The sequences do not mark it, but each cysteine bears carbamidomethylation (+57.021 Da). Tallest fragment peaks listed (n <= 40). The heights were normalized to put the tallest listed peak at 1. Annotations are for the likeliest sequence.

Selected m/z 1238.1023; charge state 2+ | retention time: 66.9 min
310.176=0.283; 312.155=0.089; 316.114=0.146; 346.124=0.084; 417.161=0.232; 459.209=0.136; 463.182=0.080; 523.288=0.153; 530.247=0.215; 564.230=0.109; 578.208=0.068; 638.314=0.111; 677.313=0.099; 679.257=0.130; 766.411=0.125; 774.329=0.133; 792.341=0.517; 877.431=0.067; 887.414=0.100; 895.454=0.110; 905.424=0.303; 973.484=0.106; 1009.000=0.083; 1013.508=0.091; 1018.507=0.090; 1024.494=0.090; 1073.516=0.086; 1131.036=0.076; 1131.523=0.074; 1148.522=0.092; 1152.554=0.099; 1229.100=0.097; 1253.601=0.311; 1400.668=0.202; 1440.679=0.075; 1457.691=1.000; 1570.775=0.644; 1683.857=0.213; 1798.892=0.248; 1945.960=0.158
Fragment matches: y2 310.176, y4 523.288, y5 638.314, y6 766.411, y7 895.454, y8 1024.494, y9 1152.554, y10 1253.601, y11 1400.668, y12 1457.691, y13 1570.775, y14 1683.857, y15 1798.892, y16 1945.960, y16 2+ 973.484, y17 2+ 1009.000, y18 2+ 1073.516, y19 2+ 1131.036, b4 459.209, b5 530.247, b6 677.313, b7 792.341, b8 905.424, b9 1018.507, b3-H2O 312.155, b7-H2O 774.329, b8-H2O 887.414, a8 877.431, p-H2O 2+ 1229.100, DEA internal 316.114, TDE internal 346.124, TDEA internal 417.161, DEAF internal 463.182
Top candidate: ITDEAFDILGFTQEEKDNVYK (possible, 50%); LTDEAFDILGFTQEEKDNVYK (possible, 50%)
Mass alone cannot separate the I and L versions.
Neutral mass: 2474.190 Da

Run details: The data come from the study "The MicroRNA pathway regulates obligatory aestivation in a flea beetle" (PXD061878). Source species: Psylliodes chrysocephalus. The sample: material: whole body, adult females (pool of 4). For digestion, trypsin was used. Instrument = Q Exactive; fragmentation = HCD.